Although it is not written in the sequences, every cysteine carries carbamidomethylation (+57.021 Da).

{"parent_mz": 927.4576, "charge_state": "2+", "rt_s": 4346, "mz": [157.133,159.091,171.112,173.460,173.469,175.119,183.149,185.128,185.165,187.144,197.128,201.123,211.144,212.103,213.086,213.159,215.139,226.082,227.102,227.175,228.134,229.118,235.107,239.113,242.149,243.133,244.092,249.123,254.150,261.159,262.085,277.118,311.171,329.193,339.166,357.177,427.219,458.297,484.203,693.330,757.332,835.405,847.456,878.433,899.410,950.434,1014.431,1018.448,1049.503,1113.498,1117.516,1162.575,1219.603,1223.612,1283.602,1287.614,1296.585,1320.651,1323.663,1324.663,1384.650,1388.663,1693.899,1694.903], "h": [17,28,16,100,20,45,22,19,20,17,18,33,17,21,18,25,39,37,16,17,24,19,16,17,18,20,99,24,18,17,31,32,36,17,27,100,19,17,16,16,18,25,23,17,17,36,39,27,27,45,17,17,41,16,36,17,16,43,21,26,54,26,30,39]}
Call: ENLITGLVDAASYNM[Oxidation]AR [50%]; or ENLLTGLVDAASYNM[Oxidation]AR [50%]
Mass alone cannot separate the I and L versions.
Observed mass: 1852.901 Da
Explained peaks for the leading candidate:
y1 175.12
y6 757.33
y8 899.41
y9 1014.43
y10 1113.50
y12 1283.60
y13 1384.65
b2 244.09
b3 357.18
y3-CH4SO 329.19
y6-CH4SO 693.33
y8-CH4SO 835.41
y9-CH4SO 950.43
y10-CH4SO 1049.50
y12-CH4SO 1219.60
y13-CH4SO 1320.65
b2-H2O 226.08
b3-H2O 339.17

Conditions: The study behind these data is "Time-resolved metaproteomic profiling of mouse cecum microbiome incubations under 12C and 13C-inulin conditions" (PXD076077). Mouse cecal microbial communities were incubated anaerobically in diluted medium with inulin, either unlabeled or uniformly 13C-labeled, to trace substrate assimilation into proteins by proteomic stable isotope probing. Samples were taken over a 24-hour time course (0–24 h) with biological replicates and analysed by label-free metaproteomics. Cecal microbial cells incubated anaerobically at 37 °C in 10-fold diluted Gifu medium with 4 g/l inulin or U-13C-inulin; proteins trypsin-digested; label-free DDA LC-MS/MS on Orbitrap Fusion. Protein digestion was performed with trypsin. Acquisition details: instrument Orbitrap Fusion, fragmentation HCD.